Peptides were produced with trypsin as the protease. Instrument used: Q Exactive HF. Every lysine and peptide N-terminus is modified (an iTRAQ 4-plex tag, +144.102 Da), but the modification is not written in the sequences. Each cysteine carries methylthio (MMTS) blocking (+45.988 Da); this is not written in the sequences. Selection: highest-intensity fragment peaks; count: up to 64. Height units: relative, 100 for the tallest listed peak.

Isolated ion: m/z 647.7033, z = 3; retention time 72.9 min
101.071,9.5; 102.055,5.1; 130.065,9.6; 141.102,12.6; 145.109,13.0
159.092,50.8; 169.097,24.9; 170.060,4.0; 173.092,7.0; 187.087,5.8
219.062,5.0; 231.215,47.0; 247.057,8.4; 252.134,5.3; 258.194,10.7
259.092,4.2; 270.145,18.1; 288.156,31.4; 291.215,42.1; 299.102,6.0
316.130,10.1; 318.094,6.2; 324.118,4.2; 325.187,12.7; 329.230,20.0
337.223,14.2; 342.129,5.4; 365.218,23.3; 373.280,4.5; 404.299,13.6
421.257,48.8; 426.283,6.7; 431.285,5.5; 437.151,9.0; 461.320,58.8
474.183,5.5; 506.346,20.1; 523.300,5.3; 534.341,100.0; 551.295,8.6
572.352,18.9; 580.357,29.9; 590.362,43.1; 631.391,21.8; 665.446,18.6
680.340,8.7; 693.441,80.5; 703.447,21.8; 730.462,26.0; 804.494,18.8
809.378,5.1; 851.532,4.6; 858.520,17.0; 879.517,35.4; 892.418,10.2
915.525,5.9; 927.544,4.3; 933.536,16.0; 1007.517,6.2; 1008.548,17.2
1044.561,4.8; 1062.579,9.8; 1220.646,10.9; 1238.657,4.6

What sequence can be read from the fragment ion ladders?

The precursor at m/z 647.7033 with charge 3+ has a neutral mass of 1940.088 Da.

Starting from water plus a proton (19.018), the y series reads from the C-terminus:
y1 291.215: +272.197 = K(+144.10)
y2 404.299: +113.084 = L/I
y3 461.320: +57.021 = G
y4 590.362: +129.042 = E
y5 703.447: +113.085 = L/I
y6 804.494: +101.047 = T
y7 933.536: +129.042 = E
y8 1062.579: +129.043 = E
Gap from the last y ion to MH+: 878.52 = an unread stretch

The b ladder begins at 1.007 (a proton) and is read from the N-terminus:
b2 329.230: +328.223 = tentatively A + L/I, after taking off the terminal +144.10, order unknown
b3 426.283: +97.053 = P
b5 580.357: +154.074 = tentatively G + P, order unknown
b6 693.441: +113.084 = L/I
b7 879.517: +186.076 = W
b? 1238.657: +359.140 = an unread stretch

Result: [gap 328.223]P[gap 154.074]LWEETLEGLK, incomplete where a mass is shown. Mass does not tell L from I, so L stands for either.

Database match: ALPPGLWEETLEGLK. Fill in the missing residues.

- (+144.10)-AL: calculated 328.223, observed 328.223
- PG: calculated 154.074, observed 154.074
Whole peptide: calculated 1940.086 Da, measured 1940.088.

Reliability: confident
What each peak is: 102.055 is E immonium | 145.109 is cleaved tag | 159.092 is W immonium | 252.134 is int PPG | 259.092 is int EE | 291.215 is y1 | 316.130 is int WE | 329.230 is b2 | 365.218 is int LPPG | 404.299 is y2 | 426.283 is b3 | 461.320 is y3 | 551.295 is int PPGLW | 572.352 is y4-18 | 580.357 is b5 | 590.362 is y4 | 665.446 is a6 | 680.340 is int PPGLWE | 693.441 is b6 | 703.447 is y5 | 804.494 is y6 | 879.517 is b7 | 915.525 is y7-18 | 933.536 is y7 | 1044.561 is y8-18 | 1062.579 is y8 | 1220.646 is b10-18 | 1238.657 is b10